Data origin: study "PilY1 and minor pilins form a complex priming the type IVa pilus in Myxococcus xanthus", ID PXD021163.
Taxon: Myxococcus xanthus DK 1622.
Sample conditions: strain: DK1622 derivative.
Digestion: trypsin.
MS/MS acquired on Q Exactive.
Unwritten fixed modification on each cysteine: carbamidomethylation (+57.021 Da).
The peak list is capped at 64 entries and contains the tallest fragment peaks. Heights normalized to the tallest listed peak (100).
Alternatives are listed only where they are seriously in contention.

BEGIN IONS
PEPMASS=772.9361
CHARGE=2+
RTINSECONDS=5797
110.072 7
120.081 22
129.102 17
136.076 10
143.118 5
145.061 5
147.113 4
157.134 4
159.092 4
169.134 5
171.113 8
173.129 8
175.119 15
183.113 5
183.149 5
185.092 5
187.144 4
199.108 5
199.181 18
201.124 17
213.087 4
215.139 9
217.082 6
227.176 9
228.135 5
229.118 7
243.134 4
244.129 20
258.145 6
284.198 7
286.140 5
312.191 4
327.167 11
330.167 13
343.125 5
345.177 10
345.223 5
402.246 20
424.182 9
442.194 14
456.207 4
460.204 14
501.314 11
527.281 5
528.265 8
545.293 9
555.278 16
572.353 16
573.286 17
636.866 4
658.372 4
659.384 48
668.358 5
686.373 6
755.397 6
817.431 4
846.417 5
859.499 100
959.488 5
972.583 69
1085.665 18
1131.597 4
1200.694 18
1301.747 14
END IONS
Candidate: SGVTDLLSLSAVGGLR
Match confidence: secure, 99%
Modifications: none
Mass error: +0.4 ppm
Matched intensity: 77%
Bond coverage: 12 of 15
Protein: S-methyl-5'-thioadenosine phosphorylase (mtaP, Q1CYL3)
Protein's organism: Myxococcus xanthus
Observed mass: 1543.858 Da
Stretches of unproven order: S1-G2, S8-L9, G14-L15
Labelled peaks:
- 859.499: y9
- 972.583: y10
- 659.384: y7
- 402.246: y4
- 244.129: b3
- 1200.694: y12
- 1085.665: y11
- 199.181: internal LL-CO
- 201.124: internal VT
- 573.286: b6
- 572.353: y6
- 555.278: b6-H2O
- 175.119: y1
- 1301.747: y13
- 442.194: b5-H2O
- 460.204: b5
- 330.167: internal TDL
- 327.167: b4-H2O
- 501.314: y5
- 345.177: b4
- 545.293: a6
- 227.176: internal LL
- 173.129: internal VT-CO
- 171.113: internal AV
- 229.118: internal DL
- 686.373: b7
- 217.082: internal TD
- 755.397: b8-H2O
- 258.145: internal GVT
- 143.118: internal AV-CO
- 668.358: b7-H2O
- 345.223: y3
- 145.061: b2
- 228.135: internal AVG
- 183.113: internal VT-H2O
- 658.372: a7